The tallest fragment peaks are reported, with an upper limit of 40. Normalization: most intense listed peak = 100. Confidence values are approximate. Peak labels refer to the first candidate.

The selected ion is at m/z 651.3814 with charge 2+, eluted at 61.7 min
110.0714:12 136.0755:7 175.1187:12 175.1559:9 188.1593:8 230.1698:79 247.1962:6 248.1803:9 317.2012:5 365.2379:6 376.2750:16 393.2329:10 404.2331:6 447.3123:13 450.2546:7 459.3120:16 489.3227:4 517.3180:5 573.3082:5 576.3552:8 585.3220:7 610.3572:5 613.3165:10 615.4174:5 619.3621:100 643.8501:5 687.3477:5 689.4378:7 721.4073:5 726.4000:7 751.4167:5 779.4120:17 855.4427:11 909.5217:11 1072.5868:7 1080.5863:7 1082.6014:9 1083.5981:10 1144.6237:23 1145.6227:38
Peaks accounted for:
136.0755: imm. Y
230.1698: cleaved tag
365.2379: a1
376.2750: y1
393.2329: b1
447.3123: y2
450.2546: b2
576.3552: y3
585.3220: a3
613.3165: b3
689.4378: y4
726.4000: b4
855.4427: b5
909.5217: y6
First choice: [+229.1629]-YGYLEAK[+229.1629] [very strong, 99%]
Formula: C56[13C]8H98N10[15N]2O16 | Mass error: +3.8 ppm | Share of listed intensity explained: 37% | Bonds covered: 6 of 6 | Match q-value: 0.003 | Protein: AP2 domain transcription factor AP2-O2, putative (PF3D7_0516800, Q8I3U0) | Position in protein: 1838-1844 | Observed mass: 1300.748 Da

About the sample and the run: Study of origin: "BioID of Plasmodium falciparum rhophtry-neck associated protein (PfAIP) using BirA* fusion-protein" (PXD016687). The material is from Plasmodium falciparum. Recorded for this sample: material: schizont-infected erythrocytes; genotype: PfAIP-2xFKBP-GFP with mCherry-FRB-BirA* ligase; extract: streptavidin enrichment of biotinylated proteins; method: TMT labelling, nanoLC-MS/MS Q Exactive Plus, positive DDA; mixed samples: rapalog-treated and untreated. enzyme=trypsin.